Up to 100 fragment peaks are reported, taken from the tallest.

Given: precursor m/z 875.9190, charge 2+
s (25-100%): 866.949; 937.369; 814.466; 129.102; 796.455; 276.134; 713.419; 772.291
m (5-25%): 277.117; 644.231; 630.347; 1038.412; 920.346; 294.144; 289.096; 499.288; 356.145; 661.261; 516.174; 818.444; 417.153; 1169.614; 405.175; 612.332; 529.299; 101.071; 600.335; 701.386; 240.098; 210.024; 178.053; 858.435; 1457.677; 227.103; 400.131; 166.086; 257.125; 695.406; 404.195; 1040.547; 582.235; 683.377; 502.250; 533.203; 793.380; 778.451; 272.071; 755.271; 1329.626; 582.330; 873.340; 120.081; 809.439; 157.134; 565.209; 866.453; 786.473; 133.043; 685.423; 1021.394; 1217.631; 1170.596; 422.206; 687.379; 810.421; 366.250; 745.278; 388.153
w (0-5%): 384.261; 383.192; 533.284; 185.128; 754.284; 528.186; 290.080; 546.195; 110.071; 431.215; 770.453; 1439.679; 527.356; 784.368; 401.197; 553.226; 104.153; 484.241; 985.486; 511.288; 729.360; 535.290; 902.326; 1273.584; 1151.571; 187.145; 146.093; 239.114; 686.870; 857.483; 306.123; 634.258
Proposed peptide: IAKADTLTPEEC[Carbamidomethyl]QQF
P(correct): 99%
Not ruled out: nothing close
Explained intensity: 60% | Bonds covered: 11 of 14 | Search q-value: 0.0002 | From protein: Septin-7 (SEPTIN7, Q16181) | Protein positions: 193-207 | Protein's organism: Homo sapiens | Order not shown by the fragments: I1-A2, K3-A4, P9-E10
Fragment assignments:
937.369,y7
814.466,b8
796.455,b8-H2O
276.134,y2-H2O
713.419,b7
772.291,int PEEC[Carbamidomethyl]QQ
277.117,y2-NH3
644.231,int PEEC[Carbamidomethyl]Q
1038.412,y8
920.346,y7-NH3
294.144,y2
289.096,int C[Carbamidomethyl]Q
499.288,b5
356.145,int PEE
516.174,int PEEC[Carbamidomethyl]
417.153,int C[Carbamidomethyl]QQ
1169.614,b11
405.175,y3-NH3
101.071,Q immonium
600.335,b6
1457.677,b13
227.103,int PE
166.086,y1
257.125,int QQ
695.406,b7-H2O
404.195,y3-H2O
1040.547,b10
582.235,y4
793.380,b14++
272.071,int EC[Carbamidomethyl]-H2O
1329.626,b12
582.330,b6-H2O
120.081,F immonium
157.134,a2
565.209,y4-NH3
786.473,a8
133.043,C(cam) immonium
685.423,a7
1021.394,y8-NH3
422.206,y3
366.250,b4-H2O
384.261,b4
185.128,b2
290.080,int EC[Carbamidomethyl]
546.195,int EC[Carbamidomethyl]QQ
431.215,int DTLT
1439.679,b13-H2O
784.368,b14-H2O++
729.360,b13++

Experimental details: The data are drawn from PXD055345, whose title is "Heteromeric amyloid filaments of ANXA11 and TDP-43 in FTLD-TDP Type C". Derived from Homo sapiens. The proteins underwent chymotrypsin digestion. MS/MS on Q Exactive Plus, fragmentation by HCD.